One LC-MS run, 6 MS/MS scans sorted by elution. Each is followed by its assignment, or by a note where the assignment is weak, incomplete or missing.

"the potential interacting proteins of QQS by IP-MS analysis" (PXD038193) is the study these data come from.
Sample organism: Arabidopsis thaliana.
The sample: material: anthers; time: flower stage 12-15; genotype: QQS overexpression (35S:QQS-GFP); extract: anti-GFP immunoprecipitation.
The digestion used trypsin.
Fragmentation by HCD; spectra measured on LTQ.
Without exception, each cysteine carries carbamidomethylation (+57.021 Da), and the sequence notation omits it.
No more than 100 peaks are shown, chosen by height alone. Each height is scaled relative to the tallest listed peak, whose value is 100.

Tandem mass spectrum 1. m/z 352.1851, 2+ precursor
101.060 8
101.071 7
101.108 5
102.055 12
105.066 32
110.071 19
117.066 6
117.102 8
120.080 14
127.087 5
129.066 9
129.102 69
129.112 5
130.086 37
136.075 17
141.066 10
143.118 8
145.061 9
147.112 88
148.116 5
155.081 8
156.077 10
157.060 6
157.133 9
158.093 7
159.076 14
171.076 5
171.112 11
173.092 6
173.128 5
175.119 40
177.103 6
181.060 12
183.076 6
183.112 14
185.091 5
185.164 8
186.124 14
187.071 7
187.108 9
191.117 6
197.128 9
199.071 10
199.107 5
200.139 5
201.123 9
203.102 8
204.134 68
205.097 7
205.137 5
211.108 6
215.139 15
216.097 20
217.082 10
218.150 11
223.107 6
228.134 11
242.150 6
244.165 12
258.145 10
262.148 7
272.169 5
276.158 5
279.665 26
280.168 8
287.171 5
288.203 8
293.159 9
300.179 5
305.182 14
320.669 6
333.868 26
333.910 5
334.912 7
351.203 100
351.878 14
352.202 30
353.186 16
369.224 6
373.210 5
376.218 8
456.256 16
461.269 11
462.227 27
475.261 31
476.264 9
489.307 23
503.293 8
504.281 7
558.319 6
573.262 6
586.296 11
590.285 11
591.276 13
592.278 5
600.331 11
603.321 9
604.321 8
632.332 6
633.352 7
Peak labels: 147.112 = y1, 129.102 = y1-18, 130.086 = y1-17, 462.227 = y4, 102.055 = immonium E, 590.285 = y6, 218.150 = y2, 201.123 = y2-17, 157.133 = a2, 573.262 = y6-17, 242.150 = b3, 148.116 = y1 isotope, 101.108 = immonium K, 200.139 = y2-18
Sequences that fit:
  IAGEDAK	40%
  anything else	60%

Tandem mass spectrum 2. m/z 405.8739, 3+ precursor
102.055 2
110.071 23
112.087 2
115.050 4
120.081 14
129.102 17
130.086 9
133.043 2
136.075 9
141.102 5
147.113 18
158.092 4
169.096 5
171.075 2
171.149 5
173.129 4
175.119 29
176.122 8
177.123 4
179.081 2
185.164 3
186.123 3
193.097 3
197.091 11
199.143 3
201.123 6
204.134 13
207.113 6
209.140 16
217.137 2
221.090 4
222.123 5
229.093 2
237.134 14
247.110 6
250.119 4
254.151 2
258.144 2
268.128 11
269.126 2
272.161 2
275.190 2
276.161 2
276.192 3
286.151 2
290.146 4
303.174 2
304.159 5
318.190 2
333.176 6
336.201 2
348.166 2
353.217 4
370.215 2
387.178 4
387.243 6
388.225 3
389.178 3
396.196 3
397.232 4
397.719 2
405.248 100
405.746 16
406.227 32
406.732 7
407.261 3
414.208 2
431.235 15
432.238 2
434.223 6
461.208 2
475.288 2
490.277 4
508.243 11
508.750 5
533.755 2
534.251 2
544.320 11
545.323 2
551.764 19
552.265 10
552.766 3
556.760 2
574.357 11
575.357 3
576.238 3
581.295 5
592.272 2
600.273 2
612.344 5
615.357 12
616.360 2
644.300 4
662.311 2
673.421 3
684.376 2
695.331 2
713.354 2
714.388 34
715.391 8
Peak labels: 175.119 = y1, 551.764 = y10^2+, 508.243 = y9^2+, 552.265 = y10^2+ isotope, 176.122 = y1 isotope, 201.123 = b2, 508.750 = y9^2+ isotope, 304.159 = y2, 158.092 = y1-17, 173.129 = a2, 644.300 = y6, 552.766 = y10^2+ 2nd isotope, 102.055 = immonium E, 112.087 = immonium R-17, 286.151 = y2-18
Sequences that fit:
  LSSQRPGGEER	70%
  anything else	30%

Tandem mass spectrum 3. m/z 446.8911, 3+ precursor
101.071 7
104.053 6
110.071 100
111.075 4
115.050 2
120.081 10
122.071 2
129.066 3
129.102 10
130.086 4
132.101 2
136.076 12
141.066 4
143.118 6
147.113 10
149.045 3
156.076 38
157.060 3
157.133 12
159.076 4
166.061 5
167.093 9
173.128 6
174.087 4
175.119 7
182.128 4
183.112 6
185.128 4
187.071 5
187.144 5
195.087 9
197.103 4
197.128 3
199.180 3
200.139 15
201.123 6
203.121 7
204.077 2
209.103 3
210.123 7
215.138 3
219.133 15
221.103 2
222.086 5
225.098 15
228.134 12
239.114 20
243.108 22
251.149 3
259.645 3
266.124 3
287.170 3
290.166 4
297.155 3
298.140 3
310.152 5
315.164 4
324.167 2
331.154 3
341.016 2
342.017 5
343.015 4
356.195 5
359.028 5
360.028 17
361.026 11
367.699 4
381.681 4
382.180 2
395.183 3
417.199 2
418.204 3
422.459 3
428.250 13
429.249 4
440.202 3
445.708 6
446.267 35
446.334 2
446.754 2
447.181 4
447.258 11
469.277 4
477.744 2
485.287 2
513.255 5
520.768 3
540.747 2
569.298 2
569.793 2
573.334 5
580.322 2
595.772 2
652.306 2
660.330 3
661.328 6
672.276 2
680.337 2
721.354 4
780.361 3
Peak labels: no assignments
Sequences that fit: unknown

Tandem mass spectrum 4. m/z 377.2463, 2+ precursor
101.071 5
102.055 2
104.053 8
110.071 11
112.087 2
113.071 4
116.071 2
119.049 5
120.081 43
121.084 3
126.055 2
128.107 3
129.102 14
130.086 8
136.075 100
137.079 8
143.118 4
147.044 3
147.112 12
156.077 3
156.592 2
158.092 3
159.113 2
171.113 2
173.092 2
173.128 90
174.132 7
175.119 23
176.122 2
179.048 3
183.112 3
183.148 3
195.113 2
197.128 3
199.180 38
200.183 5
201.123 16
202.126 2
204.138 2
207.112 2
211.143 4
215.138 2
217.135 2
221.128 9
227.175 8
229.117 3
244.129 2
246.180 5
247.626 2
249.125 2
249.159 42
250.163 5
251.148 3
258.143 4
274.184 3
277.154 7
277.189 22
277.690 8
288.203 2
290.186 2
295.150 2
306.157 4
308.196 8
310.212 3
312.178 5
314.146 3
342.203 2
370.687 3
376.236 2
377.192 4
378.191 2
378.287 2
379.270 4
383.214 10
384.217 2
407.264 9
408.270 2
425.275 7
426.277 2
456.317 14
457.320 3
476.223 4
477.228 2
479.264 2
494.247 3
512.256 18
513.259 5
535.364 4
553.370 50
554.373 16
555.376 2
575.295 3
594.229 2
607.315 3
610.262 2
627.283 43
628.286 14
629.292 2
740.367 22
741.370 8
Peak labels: no assignments
Sequences that fit: no peptide assigned

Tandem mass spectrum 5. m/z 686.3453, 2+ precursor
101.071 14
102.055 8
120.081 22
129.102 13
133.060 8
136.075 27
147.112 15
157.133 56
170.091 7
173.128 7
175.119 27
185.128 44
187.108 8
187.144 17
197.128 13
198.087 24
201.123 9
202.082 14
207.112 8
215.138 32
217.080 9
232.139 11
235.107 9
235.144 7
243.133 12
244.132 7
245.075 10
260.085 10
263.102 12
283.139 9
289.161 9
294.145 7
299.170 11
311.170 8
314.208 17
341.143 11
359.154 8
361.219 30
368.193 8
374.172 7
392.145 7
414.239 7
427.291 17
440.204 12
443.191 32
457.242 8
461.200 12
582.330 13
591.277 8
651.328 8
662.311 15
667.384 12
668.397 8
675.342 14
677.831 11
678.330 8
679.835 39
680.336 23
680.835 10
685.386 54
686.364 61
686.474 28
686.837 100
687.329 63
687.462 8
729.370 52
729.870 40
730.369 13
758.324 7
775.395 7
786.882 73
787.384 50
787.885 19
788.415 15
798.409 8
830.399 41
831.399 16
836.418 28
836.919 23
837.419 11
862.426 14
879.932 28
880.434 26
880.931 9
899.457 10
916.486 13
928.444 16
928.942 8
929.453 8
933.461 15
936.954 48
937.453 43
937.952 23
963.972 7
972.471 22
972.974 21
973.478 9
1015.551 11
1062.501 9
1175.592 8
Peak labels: 215.138 = a2, 136.075 = immonium Y, 120.081 = immonium F, 147.112 = y1, 101.071 = immonium Q, 129.102 = y1-18, 243.133 = b2, 677.831 = precursor-17^2+, 899.457 = y8, 798.409 = y7, 678.330 = precursor-17^2+ isotope, 457.242 = y3, 102.055 = a1
Sequences that fit:
  ELTETAQAAYFK	85%
  anything else	15%
Molecular formula: C62H94N14O21
Theoretical neutral mass: 1370.6718 Da
Explained intensity: 10%
Order taken from the database: E1-L2, T3-E4, A6-A9, Y10-F11

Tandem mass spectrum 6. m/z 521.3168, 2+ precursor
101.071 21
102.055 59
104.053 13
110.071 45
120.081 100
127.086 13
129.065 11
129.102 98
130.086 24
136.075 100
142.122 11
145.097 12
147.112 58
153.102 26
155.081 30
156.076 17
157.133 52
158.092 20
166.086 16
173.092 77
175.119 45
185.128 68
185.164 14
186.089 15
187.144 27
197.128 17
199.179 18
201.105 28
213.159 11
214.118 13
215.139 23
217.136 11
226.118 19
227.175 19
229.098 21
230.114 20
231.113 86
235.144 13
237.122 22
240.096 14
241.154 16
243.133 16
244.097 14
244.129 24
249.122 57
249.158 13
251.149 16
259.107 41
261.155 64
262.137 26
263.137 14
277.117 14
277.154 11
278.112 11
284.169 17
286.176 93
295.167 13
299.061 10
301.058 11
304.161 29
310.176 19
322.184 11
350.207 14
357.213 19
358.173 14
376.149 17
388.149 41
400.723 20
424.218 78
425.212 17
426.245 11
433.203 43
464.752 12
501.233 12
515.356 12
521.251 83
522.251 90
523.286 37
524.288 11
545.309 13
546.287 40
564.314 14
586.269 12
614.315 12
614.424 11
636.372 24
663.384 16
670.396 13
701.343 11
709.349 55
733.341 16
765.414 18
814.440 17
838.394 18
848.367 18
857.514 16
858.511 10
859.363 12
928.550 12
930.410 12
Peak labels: 129.102 = y1-18, 185.128 = b2, 102.055 = immonium E, 147.112 = y1, 157.133 = a2, 130.086 = y1-17, 857.514 = y8, 928.550 = y9, 515.356 = y5, 614.424 = y6, 858.511 = y8 isotope
Sequences that fit:
  LANEVLGVVK	70%
  anything else	30%